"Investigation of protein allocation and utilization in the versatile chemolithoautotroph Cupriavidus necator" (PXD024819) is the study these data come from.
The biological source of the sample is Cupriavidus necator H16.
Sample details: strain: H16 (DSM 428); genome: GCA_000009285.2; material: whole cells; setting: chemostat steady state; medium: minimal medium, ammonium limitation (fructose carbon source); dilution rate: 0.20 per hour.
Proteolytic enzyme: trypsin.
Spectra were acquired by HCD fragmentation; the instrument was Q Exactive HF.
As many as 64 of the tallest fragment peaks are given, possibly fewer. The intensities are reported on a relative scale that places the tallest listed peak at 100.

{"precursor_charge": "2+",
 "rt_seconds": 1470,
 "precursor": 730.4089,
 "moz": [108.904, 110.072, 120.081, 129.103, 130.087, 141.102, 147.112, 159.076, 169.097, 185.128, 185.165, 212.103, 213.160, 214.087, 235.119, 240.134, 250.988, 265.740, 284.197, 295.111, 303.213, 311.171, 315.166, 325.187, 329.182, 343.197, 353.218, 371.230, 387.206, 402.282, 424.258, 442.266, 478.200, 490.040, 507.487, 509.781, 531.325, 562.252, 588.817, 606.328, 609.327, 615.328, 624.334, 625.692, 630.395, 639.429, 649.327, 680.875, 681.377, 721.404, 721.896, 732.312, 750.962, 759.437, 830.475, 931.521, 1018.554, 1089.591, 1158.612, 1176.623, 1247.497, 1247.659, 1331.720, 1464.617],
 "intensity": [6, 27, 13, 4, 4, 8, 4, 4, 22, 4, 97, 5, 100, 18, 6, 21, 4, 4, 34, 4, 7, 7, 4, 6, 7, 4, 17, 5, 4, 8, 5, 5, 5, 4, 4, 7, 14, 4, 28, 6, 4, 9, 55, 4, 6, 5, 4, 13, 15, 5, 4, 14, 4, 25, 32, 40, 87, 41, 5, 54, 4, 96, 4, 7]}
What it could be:
#1 VLASASTAEVEVRK | near certain, 99%
Chemical formula: C62H110N18O22
Calculated mass: 1458.8042 Da
Mass error: -0.7 ppm
Explained intensity: 78%
Bonds covered: 13 of 13
Protein: Large ribosomal subunit protein uL18 (rplR, Q0K635)
Position in protein: 48-61
Observed mass: 1458.803 Da
Labelled peaks: 129.103 is y1-18 | 130.087 is y1-17 | 147.112 is y1 | 159.076 is AS internal | 185.128 is LA internal | 185.165 is a2 | 213.160 is b2 | 284.197 is b3 | 303.213 is y2 | 343.197 is LASA internal | 353.218 is b4-18 | 371.230 is b4 | 402.282 is y3 | 424.258 is b5-18 | 442.266 is b5 | 509.781 is y9^2+ | 531.325 is y4 | 588.817 is y11^2+ | 615.328 is y12-18^2+ | 624.334 is y12^2+ | 630.395 is y5 | 680.875 is y13^2+ | 681.377 is y13^2+ M+1 | 721.404 is p-18^2+ | 721.896 is p-17^2+ | 759.437 is y6 | 830.475 is y7 | 931.521 is y8 | 1018.554 is y9 | 1089.591 is y10 | 1158.612 is y11-18 | 1176.623 is y11 | 1247.659 is y12